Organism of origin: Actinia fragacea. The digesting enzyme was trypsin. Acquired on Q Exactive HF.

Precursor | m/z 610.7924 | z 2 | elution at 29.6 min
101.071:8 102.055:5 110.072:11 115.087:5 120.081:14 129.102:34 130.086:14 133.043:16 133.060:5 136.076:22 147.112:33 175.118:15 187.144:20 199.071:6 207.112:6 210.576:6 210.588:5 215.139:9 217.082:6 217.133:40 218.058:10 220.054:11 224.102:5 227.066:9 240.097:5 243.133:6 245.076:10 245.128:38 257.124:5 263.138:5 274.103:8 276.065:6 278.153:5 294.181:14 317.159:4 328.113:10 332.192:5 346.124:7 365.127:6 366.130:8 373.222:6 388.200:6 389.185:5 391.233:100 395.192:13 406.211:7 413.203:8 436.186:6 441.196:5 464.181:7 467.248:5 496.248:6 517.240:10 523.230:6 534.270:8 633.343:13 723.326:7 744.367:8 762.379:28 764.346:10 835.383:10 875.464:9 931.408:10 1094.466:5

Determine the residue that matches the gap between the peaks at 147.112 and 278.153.
That is a gap of 131.041, so it matches methionine (M) (residue mass 131.040).

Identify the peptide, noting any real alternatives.
EDTIEVQQMK (prob. 99%)

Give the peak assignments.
{"147.112": "y1 +K", "278.153": "y2 +M", "406.211": "y3 +Q", "534.270": "y4 +Q", "633.343": "y5 +V", "762.379": "y6 +E", "875.464": "y7 +I", "245.076": "b2 +ED", "346.124": "b3 +T", "129.102": "y1-H2O", "130.086": "y1-NH3", "388.200": "y3-H2O", "389.185": "y3-NH3", "517.240": "y4-NH3", "744.367": "y6-H2O", "227.066": "b2-H2O", "328.113": "b3-H2O", "441.196": "b4-H2O", "102.055": "a1", "217.082": "a2", "101.071": "Imm-Q"}

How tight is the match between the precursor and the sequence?
With a calculated m/z of 610.7950, the error comes to -4.3 ppm.

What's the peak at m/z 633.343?
m/z 633.343 = y5; the last 5 residues (VQQMK), charge 1+.